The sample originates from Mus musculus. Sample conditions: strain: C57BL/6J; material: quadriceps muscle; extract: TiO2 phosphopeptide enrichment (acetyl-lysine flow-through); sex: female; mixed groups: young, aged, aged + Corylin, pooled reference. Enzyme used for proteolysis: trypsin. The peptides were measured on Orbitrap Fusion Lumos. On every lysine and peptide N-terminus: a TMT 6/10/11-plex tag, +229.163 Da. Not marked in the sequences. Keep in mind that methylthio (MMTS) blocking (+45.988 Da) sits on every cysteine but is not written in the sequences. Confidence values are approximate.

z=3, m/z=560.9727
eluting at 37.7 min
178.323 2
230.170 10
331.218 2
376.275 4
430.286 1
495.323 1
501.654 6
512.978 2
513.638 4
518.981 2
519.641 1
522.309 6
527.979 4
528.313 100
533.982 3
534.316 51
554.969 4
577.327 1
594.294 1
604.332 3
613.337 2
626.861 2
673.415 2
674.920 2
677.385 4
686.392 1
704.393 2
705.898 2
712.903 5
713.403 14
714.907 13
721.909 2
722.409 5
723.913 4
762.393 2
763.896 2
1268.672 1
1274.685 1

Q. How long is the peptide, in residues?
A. Its length is 8 residues.

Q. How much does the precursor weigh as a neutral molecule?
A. Subtract 1.00728 from the m/z and multiply the result by 3: 1679.896 Da.

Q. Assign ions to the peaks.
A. 528.313 is precursor-H3PO4^3; 230.170 is tag ion; 554.969 is precursor-H2O^3; 376.275 is y1; 604.332 is b7-H3PO4^2; 626.861 is y7-H3PO4^2; 331.218 is b1; 495.323 is b5^2; 577.327 is y6-H3PO4^2; 430.286 is b2; 594.294 is y3-H3PO4

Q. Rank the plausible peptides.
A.
- TVTTKCS(+79.97)K (prob. 95%)

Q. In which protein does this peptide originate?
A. Titin (Ttn, A2ASS6), residues 31375 to 31382.